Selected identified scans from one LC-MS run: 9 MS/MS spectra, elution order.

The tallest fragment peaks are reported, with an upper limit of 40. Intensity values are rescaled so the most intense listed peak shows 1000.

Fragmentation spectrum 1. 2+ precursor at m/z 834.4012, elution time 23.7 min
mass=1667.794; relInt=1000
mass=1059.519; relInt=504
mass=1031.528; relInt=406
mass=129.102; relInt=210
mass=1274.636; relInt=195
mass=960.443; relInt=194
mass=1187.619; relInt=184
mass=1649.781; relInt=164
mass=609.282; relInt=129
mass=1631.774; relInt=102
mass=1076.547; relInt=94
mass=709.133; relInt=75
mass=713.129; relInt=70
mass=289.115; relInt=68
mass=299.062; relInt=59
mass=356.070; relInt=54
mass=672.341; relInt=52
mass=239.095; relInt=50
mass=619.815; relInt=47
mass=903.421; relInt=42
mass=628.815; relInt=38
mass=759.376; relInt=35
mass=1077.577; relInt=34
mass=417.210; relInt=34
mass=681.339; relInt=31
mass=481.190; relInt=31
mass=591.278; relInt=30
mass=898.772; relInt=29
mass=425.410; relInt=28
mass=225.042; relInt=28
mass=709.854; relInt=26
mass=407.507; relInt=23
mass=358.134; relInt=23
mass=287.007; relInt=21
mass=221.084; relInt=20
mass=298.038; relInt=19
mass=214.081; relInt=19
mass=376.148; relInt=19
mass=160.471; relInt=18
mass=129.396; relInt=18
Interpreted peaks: 481.190 y(6) | 609.282 y(7) | 672.341 b(8) | 759.376 b(9) | 903.421 b(11) | 960.443 b(12) | 1059.519 b(13) | 1187.619 b(14) | 1274.636 b(15) | 681.339 b(16)(2+) | 709.854 b(17)(2+) | 289.115 y(4)-H2O | 376.148 y(5)-H2O | 591.278 y(7)-H2O | 628.815 b(15)-H2O(2+) | 1031.528 a(13) | 1667.794 precursor
Proposed peptide: GSIGGRGSSSGGVKSSGGSS
Confidence: 90%
Other possibilities: -
Error: +0.5 ppm
Share of listed intensity explained: 71%

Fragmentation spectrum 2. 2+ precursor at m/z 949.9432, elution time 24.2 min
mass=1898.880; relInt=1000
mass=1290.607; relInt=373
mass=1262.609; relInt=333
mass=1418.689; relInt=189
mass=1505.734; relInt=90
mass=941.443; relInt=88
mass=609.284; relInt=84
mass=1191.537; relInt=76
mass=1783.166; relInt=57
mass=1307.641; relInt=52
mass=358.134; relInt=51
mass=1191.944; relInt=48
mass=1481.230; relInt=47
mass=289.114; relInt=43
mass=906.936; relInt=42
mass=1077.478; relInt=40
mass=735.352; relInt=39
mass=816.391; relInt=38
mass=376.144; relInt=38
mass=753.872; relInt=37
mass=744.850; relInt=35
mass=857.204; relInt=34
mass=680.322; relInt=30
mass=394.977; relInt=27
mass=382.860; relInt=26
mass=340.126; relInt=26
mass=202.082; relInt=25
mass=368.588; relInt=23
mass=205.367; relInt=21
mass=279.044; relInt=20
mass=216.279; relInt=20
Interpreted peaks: 609.284 y(7) | 289.114 b(4) | 376.144 b(5) | 816.391 b(10) | 1077.478 b(13) | 1191.537 b(15) | 1290.607 b(16) | 1418.689 b(17) | 1505.734 b(18) | 753.872 y(18)-NH3(2+) | 358.134 b(5)-H2O | 744.850 b(18)-NH3(2+) | 1262.609 a(16) | 941.443 precursor-NH3(2+) | 1898.880 precursor | 202.082 internal SGG
Proposed peptide: SSGGSIGGRGSSSGGVKSSGGSS
Confidence: 90%
Other possibilities: -
Error: -0.4 ppm
Share of listed intensity explained: 83%

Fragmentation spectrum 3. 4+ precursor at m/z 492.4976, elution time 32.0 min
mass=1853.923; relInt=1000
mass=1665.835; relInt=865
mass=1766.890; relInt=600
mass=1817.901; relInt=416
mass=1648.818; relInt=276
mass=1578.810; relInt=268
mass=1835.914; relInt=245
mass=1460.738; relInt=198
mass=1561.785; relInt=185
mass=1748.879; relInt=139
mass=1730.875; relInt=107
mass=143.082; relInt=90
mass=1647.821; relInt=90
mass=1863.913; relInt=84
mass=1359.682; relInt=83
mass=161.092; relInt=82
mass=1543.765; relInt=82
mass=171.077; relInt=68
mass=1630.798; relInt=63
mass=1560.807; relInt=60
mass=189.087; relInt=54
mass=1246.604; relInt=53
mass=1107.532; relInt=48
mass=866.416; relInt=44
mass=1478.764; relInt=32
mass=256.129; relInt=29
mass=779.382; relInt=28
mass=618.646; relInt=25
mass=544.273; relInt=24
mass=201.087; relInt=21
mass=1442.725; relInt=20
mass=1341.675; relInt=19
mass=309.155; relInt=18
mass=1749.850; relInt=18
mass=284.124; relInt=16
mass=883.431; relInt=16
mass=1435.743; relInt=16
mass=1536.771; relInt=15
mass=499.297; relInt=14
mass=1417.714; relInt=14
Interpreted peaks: 883.431 y(8) | 1107.532 y(10) | 1578.810 y(14) | 1665.835 y(15) | 1766.890 y(16) | 1853.923 y(17) | 618.646 y(17)(3+) | 201.087 b(2) | 779.382 y(7)-NH3 | 866.416 y(8)-NH3 | 1246.604 y(11)-NH3 | 1359.682 y(12)-NH3 | 1460.738 y(13)-NH3 | 1560.807 y(14)-H2O | 1561.785 y(14)-NH3 | 1647.821 y(15)-H2O | 1648.818 y(15)-NH3 | 1748.879 y(16)-H2O | 1749.850 y(16)-NH3 | 1835.914 y(17)-H2O | 284.124 b(3)-H2O | 161.092 internal ST-CO | 171.077 internal ST-H2O | 189.087 internal ST
Proposed peptide: (ac)-ASTSTTIRSHSSSRRGFS
Confidence: 90%
Other possibilities: -
Error: -0.2 ppm
Share of listed intensity explained: 81%

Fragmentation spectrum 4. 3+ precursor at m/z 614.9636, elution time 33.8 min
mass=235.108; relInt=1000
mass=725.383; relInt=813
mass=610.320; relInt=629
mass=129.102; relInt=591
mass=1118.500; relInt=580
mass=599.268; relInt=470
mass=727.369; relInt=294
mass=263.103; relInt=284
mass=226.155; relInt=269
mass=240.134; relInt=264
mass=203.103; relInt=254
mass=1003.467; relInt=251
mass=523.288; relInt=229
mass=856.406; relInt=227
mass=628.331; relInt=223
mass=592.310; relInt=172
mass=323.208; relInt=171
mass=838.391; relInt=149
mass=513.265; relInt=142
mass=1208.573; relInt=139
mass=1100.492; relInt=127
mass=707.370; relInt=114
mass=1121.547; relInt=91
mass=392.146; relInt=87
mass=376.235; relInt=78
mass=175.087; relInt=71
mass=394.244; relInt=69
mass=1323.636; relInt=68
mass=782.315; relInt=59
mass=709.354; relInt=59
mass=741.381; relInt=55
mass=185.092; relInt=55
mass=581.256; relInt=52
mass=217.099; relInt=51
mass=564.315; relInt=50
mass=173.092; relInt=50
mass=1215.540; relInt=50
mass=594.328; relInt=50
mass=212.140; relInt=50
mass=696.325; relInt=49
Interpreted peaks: 203.103 y(2) | 628.331 y(6) | 725.383 y(7) | 1323.636 y(12) | 263.103 b(2) | 392.146 b(3) | 1003.467 b(8) | 1118.500 b(9) | 185.092 y(2)-H2O | 513.265 y(5)-H2O | 610.320 y(6)-H2O | 707.370 y(7)-H2O | 1208.573 y(11)-H2O | 1100.492 b(9)-H2O | 235.108 a(2) | 226.155 internal KP | 323.208 internal PPK | 394.244 internal PPKA | 523.288 internal PPKAE | 599.268 internal PKEED | 696.325 internal PKEEDP
Proposed peptide: DFEKPKEEDPPKAESP
Confidence: 90%
Other possibilities: -
Error: +0.4 ppm
Share of listed intensity explained: 71%

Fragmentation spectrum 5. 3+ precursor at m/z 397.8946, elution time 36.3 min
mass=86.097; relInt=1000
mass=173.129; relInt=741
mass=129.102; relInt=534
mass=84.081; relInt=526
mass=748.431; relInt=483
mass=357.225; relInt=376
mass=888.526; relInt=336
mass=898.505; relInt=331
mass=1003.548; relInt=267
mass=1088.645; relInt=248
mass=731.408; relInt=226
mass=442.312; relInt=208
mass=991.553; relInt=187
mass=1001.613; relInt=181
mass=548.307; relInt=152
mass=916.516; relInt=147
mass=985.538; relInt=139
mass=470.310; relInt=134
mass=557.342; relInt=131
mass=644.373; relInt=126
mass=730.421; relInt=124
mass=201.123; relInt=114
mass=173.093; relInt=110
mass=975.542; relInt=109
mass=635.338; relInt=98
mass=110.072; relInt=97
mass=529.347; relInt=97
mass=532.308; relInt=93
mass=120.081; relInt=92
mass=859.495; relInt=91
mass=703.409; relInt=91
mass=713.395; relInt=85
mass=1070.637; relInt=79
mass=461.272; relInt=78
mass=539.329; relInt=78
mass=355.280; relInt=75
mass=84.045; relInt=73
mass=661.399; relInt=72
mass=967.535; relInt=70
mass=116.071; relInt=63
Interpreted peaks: 461.272 y(5) | 548.307 y(6) | 635.338 y(7) | 991.553 y(10) | 201.123 b(2) | 357.225 b(3) | 470.310 b(4) | 557.342 b(5) | 644.373 b(6) | 731.408 b(7) | 859.495 b(8) | 916.516 b(9) | 1003.548 b(10) | 539.329 b(5)-H2O | 713.395 b(7)-H2O | 898.505 b(9)-H2O | 985.538 b(10)-H2O | 173.129 a(2) | 442.312 a(4) | 529.347 a(5) | 703.409 a(7) | 888.526 a(9) | 84.081 immonium K-NH3 | 86.097 immonium L/I
Proposed peptide: SLRISSSKGSLG
Confidence: 99%
Other possibilities: -
Error: +0.1 ppm
Share of listed intensity explained: 70%

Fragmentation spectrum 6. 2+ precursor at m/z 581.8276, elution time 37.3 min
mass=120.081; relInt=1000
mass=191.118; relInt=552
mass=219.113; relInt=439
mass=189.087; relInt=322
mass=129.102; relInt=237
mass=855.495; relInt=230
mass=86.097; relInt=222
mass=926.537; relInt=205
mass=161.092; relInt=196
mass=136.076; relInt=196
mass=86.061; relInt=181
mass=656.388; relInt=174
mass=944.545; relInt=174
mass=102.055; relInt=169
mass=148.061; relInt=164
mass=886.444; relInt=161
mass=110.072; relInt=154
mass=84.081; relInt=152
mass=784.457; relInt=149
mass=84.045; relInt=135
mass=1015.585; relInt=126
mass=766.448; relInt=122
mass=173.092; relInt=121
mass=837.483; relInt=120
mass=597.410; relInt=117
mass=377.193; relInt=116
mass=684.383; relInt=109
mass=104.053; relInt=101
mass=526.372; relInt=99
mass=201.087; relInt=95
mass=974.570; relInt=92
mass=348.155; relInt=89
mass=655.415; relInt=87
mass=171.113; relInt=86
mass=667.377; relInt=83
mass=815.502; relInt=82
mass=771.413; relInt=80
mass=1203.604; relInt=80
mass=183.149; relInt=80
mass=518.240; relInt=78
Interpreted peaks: 161.092 y(2) | 815.502 y(8) | 944.545 y(9) | 1015.585 y(10) | 219.113 b(2) | 348.155 b(3) | 926.537 y(9)-H2O | 191.118 a(2) | 171.113 internal VA | 173.092 internal AE-CO | 201.087 internal AE | 84.045 immonium E-H2O | 84.081 immonium K-NH3 | 86.097 immonium L/I | 102.055 immonium E | 120.081 immonium F
Proposed peptide: FAEEGKKLVAA
Confidence: 90%
Other possibilities: -
Error: +1.1 ppm
Share of listed intensity explained: 54%

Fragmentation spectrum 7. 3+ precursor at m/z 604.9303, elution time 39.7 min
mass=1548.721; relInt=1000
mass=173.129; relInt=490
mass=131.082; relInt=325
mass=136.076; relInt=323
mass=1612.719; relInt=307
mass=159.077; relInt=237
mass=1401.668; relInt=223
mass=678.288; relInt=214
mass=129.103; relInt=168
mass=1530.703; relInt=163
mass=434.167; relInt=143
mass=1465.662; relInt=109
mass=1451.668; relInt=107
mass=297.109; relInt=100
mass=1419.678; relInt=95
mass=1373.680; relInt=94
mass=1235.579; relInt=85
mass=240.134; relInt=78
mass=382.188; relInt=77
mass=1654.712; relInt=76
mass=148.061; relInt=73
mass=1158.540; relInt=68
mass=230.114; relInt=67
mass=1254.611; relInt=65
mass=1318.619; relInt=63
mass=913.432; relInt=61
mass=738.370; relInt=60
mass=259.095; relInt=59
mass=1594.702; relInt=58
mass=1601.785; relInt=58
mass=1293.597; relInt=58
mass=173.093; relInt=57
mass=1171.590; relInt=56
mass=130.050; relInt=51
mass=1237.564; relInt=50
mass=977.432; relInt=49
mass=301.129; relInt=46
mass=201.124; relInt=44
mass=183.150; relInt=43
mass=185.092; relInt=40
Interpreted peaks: 297.109 y(2) | 434.167 y(3) | 678.288 y(5) | 1654.712 y(13) | 159.077 b(2) | 230.114 b(3) | 131.082 a(2) | 382.188 internal PFH | 136.076 immonium Y
Proposed peptide: SAAEKEKEM(ox)DPFHYD
Confidence: 90%
Other possibilities: -
Error: +1.0 ppm
Share of listed intensity explained: 28%

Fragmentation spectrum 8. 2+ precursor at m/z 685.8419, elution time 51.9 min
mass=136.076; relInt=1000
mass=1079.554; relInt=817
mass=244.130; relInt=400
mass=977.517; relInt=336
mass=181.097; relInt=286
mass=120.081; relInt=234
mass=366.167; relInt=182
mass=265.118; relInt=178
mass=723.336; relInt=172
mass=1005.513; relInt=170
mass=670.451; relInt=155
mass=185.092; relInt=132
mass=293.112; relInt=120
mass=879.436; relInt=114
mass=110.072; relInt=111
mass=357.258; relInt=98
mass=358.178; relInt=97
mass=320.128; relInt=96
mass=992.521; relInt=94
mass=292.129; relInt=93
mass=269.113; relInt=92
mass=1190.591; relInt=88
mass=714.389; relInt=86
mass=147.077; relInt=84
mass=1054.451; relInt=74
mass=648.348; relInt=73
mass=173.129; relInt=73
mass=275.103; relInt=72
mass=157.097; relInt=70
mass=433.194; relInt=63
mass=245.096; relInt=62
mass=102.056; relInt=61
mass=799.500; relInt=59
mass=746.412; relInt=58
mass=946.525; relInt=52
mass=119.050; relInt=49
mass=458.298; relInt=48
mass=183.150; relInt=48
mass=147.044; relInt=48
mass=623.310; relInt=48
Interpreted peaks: 269.113 y(2) | 366.167 y(3) | 723.336 y(6) | 879.436 y(7) | 992.521 y(8) | 1079.554 y(9) | 292.129 b(2) | 648.348 b(5) | 1005.513 b(8) | 1190.591 y(10)-NH3 | 275.103 b(2)-NH3 | 977.517 a(8) | 157.097 internal PS-CO | 185.092 internal PS | 358.178 internal PPY | 136.076 immonium Y
Proposed peptide: YQSIRPPYPSY
Confidence: 99%
Other possibilities: -
Error: +1.9 ppm
Share of listed intensity explained: 58%

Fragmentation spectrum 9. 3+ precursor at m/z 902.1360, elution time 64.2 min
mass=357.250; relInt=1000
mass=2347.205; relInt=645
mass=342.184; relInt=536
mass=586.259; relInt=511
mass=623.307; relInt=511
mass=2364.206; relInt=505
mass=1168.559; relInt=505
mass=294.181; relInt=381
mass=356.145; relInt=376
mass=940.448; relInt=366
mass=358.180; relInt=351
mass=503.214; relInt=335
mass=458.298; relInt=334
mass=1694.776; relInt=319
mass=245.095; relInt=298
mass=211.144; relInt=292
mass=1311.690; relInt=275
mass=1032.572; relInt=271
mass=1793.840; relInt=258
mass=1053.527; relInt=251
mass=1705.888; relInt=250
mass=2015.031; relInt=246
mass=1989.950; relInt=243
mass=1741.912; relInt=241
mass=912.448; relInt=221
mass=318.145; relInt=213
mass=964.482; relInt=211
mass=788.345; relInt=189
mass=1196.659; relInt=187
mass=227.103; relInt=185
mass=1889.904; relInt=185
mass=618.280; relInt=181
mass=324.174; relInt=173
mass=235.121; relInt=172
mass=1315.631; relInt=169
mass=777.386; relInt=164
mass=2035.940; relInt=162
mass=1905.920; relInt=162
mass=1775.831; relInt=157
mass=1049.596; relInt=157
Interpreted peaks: 357.250 y(3) | 458.298 y(4) | 1049.596 y(9) | 1196.659 y(10) | 342.184 b(3) | 964.482 b(9) | 1905.920 b(17) | 2015.031 y(18)-NH3 | 324.174 b(3)-H2O | 318.145 internal PGY | 623.307 internal PPHPGH
Proposed peptide: MPLPPHPGHPGYINFSYEVLTPLK
Confidence: 90%
Other possibilities: -
Error: -0.8 ppm
Share of listed intensity explained: 31%

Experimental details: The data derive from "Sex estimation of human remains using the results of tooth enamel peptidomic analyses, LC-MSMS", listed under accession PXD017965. Sampled organism(s): Homo sapiens. Conditions of this sample: material: tooth enamel (archaeological remains). Protease digestion: not performed. The mass spectrometer used for acquisition was Q Exactive.